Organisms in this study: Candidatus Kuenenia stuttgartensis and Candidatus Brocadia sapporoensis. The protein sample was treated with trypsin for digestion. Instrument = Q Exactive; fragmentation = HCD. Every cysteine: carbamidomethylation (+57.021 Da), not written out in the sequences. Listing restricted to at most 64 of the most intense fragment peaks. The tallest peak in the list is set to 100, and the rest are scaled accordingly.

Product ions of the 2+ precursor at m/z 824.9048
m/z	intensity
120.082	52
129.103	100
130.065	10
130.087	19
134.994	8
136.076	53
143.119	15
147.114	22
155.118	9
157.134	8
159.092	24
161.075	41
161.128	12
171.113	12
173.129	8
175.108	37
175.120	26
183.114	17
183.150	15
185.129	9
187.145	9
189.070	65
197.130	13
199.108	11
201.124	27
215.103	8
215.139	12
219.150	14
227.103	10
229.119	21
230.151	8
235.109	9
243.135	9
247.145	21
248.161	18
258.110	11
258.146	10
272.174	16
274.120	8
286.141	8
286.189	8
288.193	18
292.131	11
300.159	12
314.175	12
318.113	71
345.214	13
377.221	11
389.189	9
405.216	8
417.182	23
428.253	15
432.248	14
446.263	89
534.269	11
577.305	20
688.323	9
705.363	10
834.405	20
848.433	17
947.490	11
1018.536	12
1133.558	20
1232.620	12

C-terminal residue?
K (lysine).

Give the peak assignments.
m/z 147.114: y1 +K
m/z 248.161: y2 +T
m/z 446.263: y4 +PT
m/z 577.305: y5 +M
m/z 705.363: y6 +Q
m/z 834.405: y7 +E
m/z 947.490: y8 +I
m/z 1018.536: y9 +A
m/z 1133.558: y10 +D
m/z 1232.620: y11 +V
m/z 189.070: b2 +GM
m/z 318.113: b3 +E
m/z 417.182: b4 +V
m/z 129.103: y1-18
m/z 130.087: y1-17
m/z 230.151: y2-18
m/z 428.253: y4-18
m/z 161.075: a2
m/z 389.189: a4
m/z 286.141: internal-VDA
m/z 300.159: internal-DAI
m/z 314.175: internal-VVD

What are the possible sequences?
GMEVVDAIEQMPTTK, probability 99%

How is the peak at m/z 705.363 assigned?
The annotation at m/z 705.363 is y6, which stands for the last 6 residues (QMPTTK), charge 1+.